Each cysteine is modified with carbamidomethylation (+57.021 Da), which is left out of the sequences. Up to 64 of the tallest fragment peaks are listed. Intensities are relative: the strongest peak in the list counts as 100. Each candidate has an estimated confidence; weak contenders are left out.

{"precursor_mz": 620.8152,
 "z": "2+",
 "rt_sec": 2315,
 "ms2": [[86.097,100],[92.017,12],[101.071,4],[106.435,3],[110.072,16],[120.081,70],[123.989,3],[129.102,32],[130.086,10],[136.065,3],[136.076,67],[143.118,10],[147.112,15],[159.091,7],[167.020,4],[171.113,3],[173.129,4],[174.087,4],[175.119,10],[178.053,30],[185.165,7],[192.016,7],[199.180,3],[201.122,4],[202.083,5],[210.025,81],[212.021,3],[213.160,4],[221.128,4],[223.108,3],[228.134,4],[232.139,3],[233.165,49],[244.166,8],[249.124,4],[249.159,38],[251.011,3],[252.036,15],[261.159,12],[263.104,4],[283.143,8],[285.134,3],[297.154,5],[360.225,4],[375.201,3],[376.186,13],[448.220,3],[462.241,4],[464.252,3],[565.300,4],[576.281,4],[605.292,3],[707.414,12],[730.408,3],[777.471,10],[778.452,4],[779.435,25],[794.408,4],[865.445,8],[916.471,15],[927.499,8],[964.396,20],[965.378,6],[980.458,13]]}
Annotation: 86.10: Imm-L/I, 120.08: Imm-F, 233.17: a2, 129.10: y1-H2O, 147.11: y1, 916.47: y9-CH4SO, 376.19: b3, 261.16: b2, 130.09: y1-NH3, 865.45: y8, 794.41: y7, 565.30: y5, 101.07: Imm-Q, 201.12: y2-NH3, 464.25: y4, 730.41: y7-CH4SO
Leading candidate: LFDATQTM(+15.99)VAK (likely)

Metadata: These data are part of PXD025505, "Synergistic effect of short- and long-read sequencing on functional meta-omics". The sample: organism: human gut metagenome; material: feces; clinical group: healthy; extract: protein fraction from sequential DNA/RNA/protein extraction, in-gel tryptic digest. Proteolysis: trypsin. Data acquired on Q Exactive HF.